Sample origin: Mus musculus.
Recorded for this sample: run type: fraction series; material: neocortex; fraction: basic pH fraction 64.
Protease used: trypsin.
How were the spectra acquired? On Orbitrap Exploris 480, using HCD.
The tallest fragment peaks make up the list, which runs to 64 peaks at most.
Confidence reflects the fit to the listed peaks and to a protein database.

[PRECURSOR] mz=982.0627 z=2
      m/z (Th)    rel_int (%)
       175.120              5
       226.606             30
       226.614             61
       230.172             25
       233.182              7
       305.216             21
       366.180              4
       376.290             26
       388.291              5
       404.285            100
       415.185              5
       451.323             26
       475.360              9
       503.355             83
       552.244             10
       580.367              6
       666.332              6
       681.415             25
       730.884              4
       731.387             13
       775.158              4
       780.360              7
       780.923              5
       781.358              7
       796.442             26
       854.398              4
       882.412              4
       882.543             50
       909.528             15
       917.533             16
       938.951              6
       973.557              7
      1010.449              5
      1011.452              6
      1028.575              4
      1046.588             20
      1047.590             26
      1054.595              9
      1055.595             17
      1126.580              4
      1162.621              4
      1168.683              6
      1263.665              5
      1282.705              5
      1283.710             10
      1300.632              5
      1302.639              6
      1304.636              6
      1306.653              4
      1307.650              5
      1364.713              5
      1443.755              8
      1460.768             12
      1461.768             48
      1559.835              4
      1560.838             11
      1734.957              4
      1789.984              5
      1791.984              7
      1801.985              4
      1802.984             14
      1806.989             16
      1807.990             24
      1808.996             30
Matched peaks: {"intact tag": 305.216, "internal DHI": 366.180, "a1": 376.290, "b1": 404.285, "internal PTTD": 415.185, "y1": 451.323, "a2": 475.360, "b2": 503.355, "internal PTTDH": 552.244, "y2": 580.367, "y3": 681.415, "y10++": 730.884, "y4": 796.442, "y5": 909.528, "b6": 917.533, "y6-H2O": 1028.575, "y6": 1046.588, "y6 isotope": 1047.590, "b7": 1054.595, "b9": 1282.705, "y10": 1460.768, "y11": 1559.835}
Sequence: [TMTpro]-VVPTTDHIDTEK[TMTpro], 99%
Modified residues: a TMTpro tag on the N-terminus and a TMTpro tag on K12 | Formula: C74[13C]14H145N17[15N]4O28 | Monoisotopic mass: 1962.0919 Da | Mass error: +9.6 ppm | Explained intensity: 47% | From protein: TIP41-like protein (Tiprl, Q8BH58) | Taxon: Mus musculus | Neutral mass: 1962.111 Da | Stretches of unproven order: P3-D6